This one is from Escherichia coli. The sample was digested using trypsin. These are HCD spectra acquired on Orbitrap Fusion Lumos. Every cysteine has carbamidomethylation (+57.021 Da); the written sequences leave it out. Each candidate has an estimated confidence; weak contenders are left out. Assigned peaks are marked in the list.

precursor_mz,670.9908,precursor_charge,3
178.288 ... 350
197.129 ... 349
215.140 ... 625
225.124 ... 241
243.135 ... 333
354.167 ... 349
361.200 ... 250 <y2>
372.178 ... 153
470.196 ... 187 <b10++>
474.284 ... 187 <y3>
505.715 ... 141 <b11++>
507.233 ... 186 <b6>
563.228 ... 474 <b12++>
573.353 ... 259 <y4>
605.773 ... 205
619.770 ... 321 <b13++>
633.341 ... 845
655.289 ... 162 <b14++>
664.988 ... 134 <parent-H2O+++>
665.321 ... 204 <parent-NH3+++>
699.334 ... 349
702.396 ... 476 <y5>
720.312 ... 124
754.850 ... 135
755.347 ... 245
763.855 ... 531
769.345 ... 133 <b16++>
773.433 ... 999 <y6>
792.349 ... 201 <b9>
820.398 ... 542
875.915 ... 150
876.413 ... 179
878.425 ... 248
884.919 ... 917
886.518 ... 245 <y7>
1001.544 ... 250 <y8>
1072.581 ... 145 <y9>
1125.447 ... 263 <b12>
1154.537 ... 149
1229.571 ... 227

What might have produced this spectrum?
SGHPGAPMGM(+15.99)ADIAEVLWR, fairly high, 95%
Likely also present: EIELEDKFENMGAQMVK/3 at m/z 670.99, with b2 243.135, b3 372.178, y6 633.341, y8 878.425, y10 1154.537